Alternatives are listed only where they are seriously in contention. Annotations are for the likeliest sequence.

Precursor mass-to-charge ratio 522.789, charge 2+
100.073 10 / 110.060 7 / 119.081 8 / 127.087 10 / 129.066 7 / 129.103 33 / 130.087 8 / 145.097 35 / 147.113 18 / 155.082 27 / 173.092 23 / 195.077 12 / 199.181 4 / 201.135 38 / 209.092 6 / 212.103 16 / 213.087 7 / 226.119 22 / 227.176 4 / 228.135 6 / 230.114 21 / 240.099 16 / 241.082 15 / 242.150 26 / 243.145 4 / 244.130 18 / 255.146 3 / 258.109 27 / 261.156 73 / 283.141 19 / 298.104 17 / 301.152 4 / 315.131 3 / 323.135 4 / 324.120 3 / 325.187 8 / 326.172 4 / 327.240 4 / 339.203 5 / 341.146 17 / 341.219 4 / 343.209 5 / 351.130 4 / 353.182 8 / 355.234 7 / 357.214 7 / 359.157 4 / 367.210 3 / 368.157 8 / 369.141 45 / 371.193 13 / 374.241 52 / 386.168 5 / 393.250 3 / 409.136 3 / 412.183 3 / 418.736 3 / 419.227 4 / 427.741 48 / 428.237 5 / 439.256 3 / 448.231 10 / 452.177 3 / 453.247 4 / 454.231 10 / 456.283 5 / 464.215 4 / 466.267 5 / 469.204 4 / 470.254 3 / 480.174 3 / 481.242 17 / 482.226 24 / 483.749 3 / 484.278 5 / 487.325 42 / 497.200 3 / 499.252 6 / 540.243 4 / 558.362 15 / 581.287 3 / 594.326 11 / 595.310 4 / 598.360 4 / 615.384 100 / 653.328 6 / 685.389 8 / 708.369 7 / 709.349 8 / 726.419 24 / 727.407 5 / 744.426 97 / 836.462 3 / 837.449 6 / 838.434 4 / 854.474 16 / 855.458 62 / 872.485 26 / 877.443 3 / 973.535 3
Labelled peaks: 147.113 is y1 +K, 261.156 is y2 +N, 374.241 is y3 +L, 487.325 is y4 +L, 558.362 is y5 +A, 615.384 is y6 +G, 744.426 is y7 +E, 872.485 is y8 +Q, 973.535 is y9 +T, 173.092 is b2 +AT, 301.152 is b3 +Q, 129.103 is y1-H2O, 130.087 is y1-NH3, 243.145 is y2-H2O, 244.130 is y2-NH3, 357.214 is y3-NH3, 598.360 is y6-NH3, 726.419 is y7-H2O, 727.407 is y7-NH3, 854.474 is y8-H2O, 855.458 is y8-NH3, 427.741 is y8-H2O++, 428.237 is y8-NH3++, 155.082 is b2-H2O, 283.141 is b3-H2O, 412.183 is b4-H2O, 469.204 is b5-H2O, 540.243 is b6-H2O, 653.328 is b7-H2O, 145.097 is a2, 129.066 is internal GA, 199.181 is internal LL-CO, 212.103 is internal TQ-H2O, 227.176 is internal LL, 228.135 is internal LN, 230.114 is internal TQ, 240.099 is internal QE-H2O, 242.150 is internal GAL, 258.109 is internal QE, 315.131 is internal QEG, 341.146 is internal TQE-H2O, 341.219 is internal LLN, 355.234 is internal GALL, 359.157 is internal TQE, 371.193 is internal EGAL, 386.168 is internal QEGA
Peptide call: ATQEGALLNK (prob. 0.99)
Chemical formula: C44H77N13O16 | Bonds covered: 9 of 9 | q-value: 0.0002 | Protein match: Protein 4.2 (EPB42, P16452) | Species: Homo sapiens

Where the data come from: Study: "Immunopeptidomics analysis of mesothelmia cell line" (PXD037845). Species sampled: Homo sapiens. The peptides were analyzed without enzymatic digestion. MS/MS acquired on Orbitrap Fusion.